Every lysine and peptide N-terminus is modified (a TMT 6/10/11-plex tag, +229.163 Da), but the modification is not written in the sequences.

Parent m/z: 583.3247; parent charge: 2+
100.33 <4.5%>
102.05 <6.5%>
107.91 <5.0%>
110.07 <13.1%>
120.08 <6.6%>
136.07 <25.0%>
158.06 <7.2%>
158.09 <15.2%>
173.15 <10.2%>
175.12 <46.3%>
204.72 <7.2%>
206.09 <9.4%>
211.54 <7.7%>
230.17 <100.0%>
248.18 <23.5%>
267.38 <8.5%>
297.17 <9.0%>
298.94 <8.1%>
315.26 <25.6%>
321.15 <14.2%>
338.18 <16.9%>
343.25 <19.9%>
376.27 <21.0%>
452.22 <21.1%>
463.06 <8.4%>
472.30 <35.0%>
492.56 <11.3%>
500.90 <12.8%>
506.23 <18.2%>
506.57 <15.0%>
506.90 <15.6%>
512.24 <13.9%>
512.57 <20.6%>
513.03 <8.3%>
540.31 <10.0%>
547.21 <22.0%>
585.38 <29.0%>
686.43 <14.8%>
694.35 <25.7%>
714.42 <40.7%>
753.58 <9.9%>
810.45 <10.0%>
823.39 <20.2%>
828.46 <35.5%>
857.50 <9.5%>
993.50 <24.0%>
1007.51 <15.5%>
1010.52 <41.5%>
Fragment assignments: 175.12 (y1); 338.18 (y2); 452.22 (y3); 694.35 (y5); 823.39 (y6); 343.25 (b1); 472.30 (b2); 585.38 (b3); 714.42 (b4); 828.46 (b5); 158.09 (y1-NH3); 321.15 (y2-NH3); 810.45 (b5-H2O); 315.26 (a1); 686.43 (a4); 102.05 (immonium E); 136.07 (immonium Y); 230.17 (cleaved tag)
Likeliest peptide: IELENYR, probability 0.99
PTMs: only the fixed ones
Formula: C49[13C]4H85N12[15N]O16
Calculated mass: 1164.6342 Da
Mass error: +0.6 ppm
Cleavages seen: 6 of 6
Stretches of unproven order: none

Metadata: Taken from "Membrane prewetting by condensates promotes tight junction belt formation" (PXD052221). Sample organism: Canis lupus familiaris. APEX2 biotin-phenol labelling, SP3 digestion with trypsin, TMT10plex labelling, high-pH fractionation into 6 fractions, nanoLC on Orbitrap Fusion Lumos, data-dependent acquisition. Experimental condition: strain: MDCK-II. The sample was digested using trypsin. Acquired on Orbitrap Fusion Lumos.